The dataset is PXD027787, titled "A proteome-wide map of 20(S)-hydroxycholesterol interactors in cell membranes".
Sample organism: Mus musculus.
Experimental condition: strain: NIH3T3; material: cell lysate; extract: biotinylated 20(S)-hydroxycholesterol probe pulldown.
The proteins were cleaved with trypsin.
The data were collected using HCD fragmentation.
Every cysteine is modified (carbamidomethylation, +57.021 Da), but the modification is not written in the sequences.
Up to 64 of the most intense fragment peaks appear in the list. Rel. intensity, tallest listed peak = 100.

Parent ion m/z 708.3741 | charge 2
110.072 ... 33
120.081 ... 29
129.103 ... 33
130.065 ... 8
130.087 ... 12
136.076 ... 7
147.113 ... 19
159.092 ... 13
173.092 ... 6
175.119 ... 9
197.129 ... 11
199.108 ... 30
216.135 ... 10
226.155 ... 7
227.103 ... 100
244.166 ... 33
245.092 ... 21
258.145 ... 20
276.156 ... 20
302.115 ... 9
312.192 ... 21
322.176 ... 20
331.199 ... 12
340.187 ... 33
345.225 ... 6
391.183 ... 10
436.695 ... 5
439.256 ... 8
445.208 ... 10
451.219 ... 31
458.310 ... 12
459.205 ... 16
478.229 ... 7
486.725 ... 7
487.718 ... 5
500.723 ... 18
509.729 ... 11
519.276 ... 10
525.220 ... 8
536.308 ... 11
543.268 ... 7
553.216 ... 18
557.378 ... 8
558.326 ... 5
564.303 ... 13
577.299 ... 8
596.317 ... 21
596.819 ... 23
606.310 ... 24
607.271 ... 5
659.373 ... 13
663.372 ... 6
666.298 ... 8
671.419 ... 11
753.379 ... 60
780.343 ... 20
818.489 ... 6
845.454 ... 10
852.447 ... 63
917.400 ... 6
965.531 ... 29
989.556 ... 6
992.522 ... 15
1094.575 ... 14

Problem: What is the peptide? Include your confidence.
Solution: [-17.0265]-QLPEIVFSKDEK
Assignment confidence: high
Other contenders: nothing close

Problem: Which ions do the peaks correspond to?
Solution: 852.447 = y7, 753.379 = y6, 340.187 = int(LPE), 129.103 = y1-H2O, 451.219 = b4, 120.081 = imm(F), 965.531 = y8, 606.310 = y5, 596.819 = y10²⁺ 13C, 596.317 = y10²⁺, 322.176 = b3, 258.145 = y2-H2O, 276.156 = y2, 147.113 = y1, 1094.575 = y9, 564.303 = b5, 130.087 = y1-NH3, 536.308 = a5, 197.129 = a2, 391.183 = y3, 519.276 = y4, 439.256 = int(PEIV), 478.229 = int(FSKD), 663.372 = b6

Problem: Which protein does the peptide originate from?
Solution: Protein GPR107 (Gpr107, Q8BUV8), residues 139 to 150.

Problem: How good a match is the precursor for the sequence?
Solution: Theoretical m/z 708.3745; mass error -0.5 ppm.